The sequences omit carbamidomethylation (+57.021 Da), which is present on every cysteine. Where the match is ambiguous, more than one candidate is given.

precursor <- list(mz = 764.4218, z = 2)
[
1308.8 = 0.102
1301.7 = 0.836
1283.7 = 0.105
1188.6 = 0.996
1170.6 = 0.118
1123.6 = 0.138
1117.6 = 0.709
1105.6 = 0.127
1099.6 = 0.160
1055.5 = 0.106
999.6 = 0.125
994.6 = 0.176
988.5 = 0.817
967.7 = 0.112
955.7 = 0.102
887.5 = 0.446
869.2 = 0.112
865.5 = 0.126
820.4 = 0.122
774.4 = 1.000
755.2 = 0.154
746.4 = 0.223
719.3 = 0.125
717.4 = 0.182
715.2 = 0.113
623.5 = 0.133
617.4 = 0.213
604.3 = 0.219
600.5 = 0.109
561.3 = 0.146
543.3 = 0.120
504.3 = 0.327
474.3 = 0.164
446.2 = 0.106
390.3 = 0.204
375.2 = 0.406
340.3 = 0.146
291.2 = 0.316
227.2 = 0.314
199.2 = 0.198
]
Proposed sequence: ILLAETLGINEGER 0.99
Mods: none | Chemical formula: C66H114N18O23 | Monoisotopic mass: 1526.8304 Da | Bond coverage: 8 of 13 | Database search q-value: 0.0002 | Precursor neutral mass: 1526.829 Da | Order taken from the database: N10-R14
Explained peaks:
mz,ion
604.3,y_5
717.4,y_6
774.4,y_7
887.5,y_8
988.5,y_9
1117.6,y_10
1188.6,y_11
1301.7,y_12
227.2,b_2
340.3,b_3
1099.6,y_10-H2O
1170.6,y_11-H2O
1283.7,y_12-H2O
623.5,b_6-H2O
199.2,a_2

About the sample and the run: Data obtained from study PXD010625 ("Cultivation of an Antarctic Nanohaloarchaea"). Conditions of this sample: run type: fraction series; organism: Candidatus Nanohaloarchaeum antarcticus with Halorubrum lacusprofundi (enrichment co-culture); material: cells (whole cell protein extract); extract: SDS-PAGE gel slice, in-gel trypsin digest; fraction: gel slice 95-175 kDa. For digestion, trypsin was used. The experiment used Orbitrap Fusion Lumos as its mass spectrometer. Fragments were measured at unit resolution, so match them within 0.5 m/z.